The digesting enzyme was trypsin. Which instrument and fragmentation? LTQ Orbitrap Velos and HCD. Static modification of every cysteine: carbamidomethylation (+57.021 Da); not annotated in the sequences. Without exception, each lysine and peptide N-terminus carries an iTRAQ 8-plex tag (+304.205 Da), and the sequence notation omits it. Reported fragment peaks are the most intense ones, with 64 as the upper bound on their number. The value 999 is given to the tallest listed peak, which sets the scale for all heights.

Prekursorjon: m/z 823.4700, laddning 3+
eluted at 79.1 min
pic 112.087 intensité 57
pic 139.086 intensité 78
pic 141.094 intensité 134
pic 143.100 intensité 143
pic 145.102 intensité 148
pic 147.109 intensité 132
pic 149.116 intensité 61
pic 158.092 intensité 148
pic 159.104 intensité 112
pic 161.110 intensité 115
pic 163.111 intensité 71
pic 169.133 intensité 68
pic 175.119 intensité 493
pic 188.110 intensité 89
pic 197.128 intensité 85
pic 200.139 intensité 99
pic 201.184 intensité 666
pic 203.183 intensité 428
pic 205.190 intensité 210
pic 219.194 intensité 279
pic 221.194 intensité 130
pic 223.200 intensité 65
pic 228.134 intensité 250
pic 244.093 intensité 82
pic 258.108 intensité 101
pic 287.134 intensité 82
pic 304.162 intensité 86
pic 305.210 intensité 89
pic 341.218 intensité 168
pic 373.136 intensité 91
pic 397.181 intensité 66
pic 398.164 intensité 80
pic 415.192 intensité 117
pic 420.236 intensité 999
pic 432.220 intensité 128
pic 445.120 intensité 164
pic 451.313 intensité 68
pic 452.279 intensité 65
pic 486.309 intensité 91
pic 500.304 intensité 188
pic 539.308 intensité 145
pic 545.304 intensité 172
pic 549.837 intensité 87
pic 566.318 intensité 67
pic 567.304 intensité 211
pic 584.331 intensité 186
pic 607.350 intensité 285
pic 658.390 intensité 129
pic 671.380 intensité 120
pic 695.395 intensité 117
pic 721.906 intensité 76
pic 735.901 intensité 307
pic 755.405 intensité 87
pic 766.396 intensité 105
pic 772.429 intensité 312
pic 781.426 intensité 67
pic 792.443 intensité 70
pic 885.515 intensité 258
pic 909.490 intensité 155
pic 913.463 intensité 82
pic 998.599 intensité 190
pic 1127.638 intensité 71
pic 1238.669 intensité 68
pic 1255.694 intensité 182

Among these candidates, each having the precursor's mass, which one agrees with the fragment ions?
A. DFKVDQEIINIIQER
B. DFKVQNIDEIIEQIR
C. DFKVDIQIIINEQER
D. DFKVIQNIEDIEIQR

Choice A (DFKVDQEIINIIQER).

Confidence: 0.99
Annotated peaks: 112.087 imm R-NH3, 158.092 y1-NH3+, 175.119 y1+, 200.139 internal-IN-CO, 228.134 internal-IN, 244.093 internal-DQ, 258.108 internal-QE, 287.134 y2-NH3+, 304.162 y2+, 305.210 cleaved tag, 341.218 internal-IIN, 373.136 internal-DQE, 415.192 y3-NH3+, 420.236 b1+, 432.220 y3+, 500.304 b3++, 539.308 a2+, 545.304 y4+, 549.837 b4++, 567.304 b2+, 607.350 b5++, 658.390 y5+, 671.380 b6++, 735.901 b7++, 755.405 y6-NH3+, 772.429 y6+, 792.443 b8++, 885.515 y7+, 998.599 y8+, 1127.638 y9+, 1238.669 y10-NH3+, 1255.694 y10+